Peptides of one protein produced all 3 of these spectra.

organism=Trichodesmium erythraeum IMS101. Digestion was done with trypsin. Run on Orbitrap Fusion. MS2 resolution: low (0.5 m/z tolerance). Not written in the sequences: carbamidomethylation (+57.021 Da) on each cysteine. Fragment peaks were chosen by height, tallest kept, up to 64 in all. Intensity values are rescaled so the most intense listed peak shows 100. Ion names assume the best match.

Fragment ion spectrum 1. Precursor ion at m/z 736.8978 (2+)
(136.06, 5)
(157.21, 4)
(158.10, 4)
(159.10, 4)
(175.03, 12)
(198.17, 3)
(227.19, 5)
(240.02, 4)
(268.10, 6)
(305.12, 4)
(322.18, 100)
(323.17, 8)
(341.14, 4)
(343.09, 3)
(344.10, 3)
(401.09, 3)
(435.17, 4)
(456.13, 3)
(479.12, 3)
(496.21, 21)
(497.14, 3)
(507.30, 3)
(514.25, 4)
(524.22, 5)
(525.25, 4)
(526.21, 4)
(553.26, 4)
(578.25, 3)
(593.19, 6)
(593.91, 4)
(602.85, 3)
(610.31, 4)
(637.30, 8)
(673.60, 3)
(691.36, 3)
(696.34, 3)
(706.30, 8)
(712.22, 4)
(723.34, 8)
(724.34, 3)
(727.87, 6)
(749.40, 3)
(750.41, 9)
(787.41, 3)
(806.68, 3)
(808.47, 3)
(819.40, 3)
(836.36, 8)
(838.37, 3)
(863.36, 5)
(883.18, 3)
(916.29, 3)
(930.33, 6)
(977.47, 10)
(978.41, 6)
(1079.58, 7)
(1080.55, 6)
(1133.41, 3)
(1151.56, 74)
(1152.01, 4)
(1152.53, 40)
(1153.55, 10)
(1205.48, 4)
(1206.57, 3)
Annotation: 175.03: y1; 322.18: y2; 524.22: y4; 637.30: y5; 750.41: y6; 863.36: y7; 977.47: y8; 268.10: b2; 496.21: b4; 610.31: b5; 723.34: b6; 836.36: b7; 1151.56: b10; 305.12: y2-NH3; 479.12: b4-NH3; 593.19: b5-NH3; 706.30: b6-NH3; 819.40: b7-NH3; 240.02: a2; 808.47: a7; 727.87: parent-H2O^2; 497.14: b4 13C; 724.34: b6 13C; 978.41: y8 13C
Sequence: [-17.0265]-QRLDNLIISDFR (prob. 99%)

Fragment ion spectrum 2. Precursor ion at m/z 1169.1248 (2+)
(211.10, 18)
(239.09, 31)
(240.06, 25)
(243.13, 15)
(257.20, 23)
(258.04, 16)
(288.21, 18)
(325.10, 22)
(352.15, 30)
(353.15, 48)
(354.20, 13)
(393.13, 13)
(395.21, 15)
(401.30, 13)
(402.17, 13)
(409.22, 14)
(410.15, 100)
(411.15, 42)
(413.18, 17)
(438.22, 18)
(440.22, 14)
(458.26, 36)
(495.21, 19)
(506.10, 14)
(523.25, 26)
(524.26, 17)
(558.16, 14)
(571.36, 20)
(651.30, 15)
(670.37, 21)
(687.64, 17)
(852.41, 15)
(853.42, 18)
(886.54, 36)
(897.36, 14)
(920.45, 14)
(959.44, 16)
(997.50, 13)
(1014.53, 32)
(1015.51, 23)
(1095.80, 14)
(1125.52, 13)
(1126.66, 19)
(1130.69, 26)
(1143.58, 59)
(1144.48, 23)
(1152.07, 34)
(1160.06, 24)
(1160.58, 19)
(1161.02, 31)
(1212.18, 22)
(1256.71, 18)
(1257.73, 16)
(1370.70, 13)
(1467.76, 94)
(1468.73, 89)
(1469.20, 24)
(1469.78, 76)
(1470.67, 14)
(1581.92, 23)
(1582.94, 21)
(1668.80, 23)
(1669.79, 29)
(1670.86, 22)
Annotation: 288.21: y2; 401.30: y3; 458.26: y4; 571.36: y5; 670.37: y6; 886.54: y8; 1014.53: y9; 1143.58: y10; 1256.71: y11; 1370.70: y12; 1467.76: y13; 1581.92: y14; 1668.80: y15; 257.20: b2; 440.22: y4-H2O; 997.50: y9-NH3; 239.09: b2-H2O; 352.15: b3-H2O; 353.15: b3-NH3; 409.22: b4-H2O; 410.15: b4-NH3; 523.25: b5-NH3; 651.30: b6-H2O; 852.41: b8-H2O; 853.42: b8-NH3; 1160.06: parent-H2O^2; 1161.02: parent-NH3^2; 354.20: b3-NH3 13C; 1015.51: y9 13C; 1144.48: y10 13C; 1257.73: y11 13C; 1468.73: y13 13C; 1582.94: y14 13C; 1669.79: y15 13C
Sequence: QQLGLESNPNIEQSEVIGIIR (prob. 99%)

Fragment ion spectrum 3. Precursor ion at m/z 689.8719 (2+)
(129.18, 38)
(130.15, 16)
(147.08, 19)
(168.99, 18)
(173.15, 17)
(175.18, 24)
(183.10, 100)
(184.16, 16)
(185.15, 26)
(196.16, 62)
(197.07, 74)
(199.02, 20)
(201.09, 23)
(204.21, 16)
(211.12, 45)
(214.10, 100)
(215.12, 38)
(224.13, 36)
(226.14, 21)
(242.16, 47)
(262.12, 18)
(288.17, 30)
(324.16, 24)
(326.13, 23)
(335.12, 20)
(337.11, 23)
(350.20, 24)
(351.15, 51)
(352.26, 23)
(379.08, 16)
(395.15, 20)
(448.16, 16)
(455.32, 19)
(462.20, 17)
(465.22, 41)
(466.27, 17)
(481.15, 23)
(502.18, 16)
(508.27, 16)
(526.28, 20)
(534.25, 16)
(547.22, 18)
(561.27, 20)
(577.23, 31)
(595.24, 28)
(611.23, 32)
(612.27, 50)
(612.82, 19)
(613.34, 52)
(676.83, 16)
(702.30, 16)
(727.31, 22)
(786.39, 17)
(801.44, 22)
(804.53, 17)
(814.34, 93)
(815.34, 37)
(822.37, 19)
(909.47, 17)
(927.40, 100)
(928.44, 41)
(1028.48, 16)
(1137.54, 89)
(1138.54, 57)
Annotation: 147.08: y1; 204.21: y2; 351.15: y3; 465.22: y4; 612.27: y5; 727.31: y6; 814.34: y7; 927.40: y8; 1137.54: y10; 242.16: b2; 1028.48: b9; 448.16: y4-NH3; 595.24: y5-NH3; 224.13: b2-H2O; 214.10: a2; 466.27: y4 13C; 815.34: y7 13C; 928.44: y8 13C; 1138.54: y10 13C
Sequence: QLPIISDFNFGK (prob. 99%)

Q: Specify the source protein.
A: Dynamin N-terminal domain-containing protein (Tery_4018, Q10XI8).

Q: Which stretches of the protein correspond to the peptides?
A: QQLGLESNPNIEQSEVIGIIR (116-136), QRLDNLIISDFR (307-318), QLPIISDFNFGK (784-795).

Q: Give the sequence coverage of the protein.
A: They cover 45 of 814 residues (6%).